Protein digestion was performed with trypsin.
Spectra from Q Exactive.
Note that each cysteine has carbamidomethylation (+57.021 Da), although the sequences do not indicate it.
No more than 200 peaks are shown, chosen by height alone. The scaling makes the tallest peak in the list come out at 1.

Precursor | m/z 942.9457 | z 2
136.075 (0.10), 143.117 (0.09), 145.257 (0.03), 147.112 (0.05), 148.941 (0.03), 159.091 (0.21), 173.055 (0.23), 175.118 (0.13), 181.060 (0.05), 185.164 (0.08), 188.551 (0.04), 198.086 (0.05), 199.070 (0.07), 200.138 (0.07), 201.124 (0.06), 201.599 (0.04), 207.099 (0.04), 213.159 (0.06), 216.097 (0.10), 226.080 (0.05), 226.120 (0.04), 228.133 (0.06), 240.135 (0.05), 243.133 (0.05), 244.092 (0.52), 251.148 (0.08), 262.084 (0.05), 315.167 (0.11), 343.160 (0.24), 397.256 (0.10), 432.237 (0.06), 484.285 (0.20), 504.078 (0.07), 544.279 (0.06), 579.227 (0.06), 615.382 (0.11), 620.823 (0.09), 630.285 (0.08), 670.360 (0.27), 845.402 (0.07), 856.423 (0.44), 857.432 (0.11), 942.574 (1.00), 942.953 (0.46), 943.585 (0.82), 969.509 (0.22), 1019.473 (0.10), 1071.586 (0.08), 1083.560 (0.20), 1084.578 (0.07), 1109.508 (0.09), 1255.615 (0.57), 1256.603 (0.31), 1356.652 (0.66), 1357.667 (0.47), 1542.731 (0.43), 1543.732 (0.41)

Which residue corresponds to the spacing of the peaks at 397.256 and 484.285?
The separation is 87.029, consistent with serine (S) at residue mass 87.032.

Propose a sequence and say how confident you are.
N(+0.98)GAVWTGDNIGEWSHLK
Probability correct: 0.95

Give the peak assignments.
y12 1356.65
y11 1255.62
b3 244.09
y12 iso1 1357.67
y7 856.42
y13 1542.73
y13 iso1 1543.73
y5 670.36
b4 343.16
b2 173.06
y8 969.51
imm. W 159.09
y9 1083.56
y4 484.29
y7 iso1 857.43
a4 315.17
a3 216.10
y3 397.26
internal-HL 251.15
b6 630.29
internal-NI-CO 200.14
internal-NI 228.13
b3-H2O 226.08
y1 147.11

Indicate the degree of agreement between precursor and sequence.
Calc. m/z 942.9474, error -1.8 ppm.